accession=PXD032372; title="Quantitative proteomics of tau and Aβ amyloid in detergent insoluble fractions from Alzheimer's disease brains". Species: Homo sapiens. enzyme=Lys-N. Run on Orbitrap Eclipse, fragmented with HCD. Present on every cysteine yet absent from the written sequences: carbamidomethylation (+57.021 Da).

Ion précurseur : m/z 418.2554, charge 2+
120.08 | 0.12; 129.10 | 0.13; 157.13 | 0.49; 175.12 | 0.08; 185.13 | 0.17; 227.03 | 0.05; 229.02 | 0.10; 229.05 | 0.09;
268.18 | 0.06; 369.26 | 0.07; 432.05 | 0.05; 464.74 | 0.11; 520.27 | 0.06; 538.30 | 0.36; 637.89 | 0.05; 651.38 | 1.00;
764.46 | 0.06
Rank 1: AILYTVR
Conf.: tentative, 40%
Next best: ALLVRYT (speculative, 25%); ALLYLRS (speculative, 10%); ALIVRYT (speculative, 10%)
Fragment assignments for the first candidate:
| m/z | ion |
|---|---|
| 157.13 | a(2) |
| 175.12 | y(1) |
| 185.13 | b(2) |
| 538.30 | y(4) |
| 651.38 | y(5) |
| 764.46 | y(6) |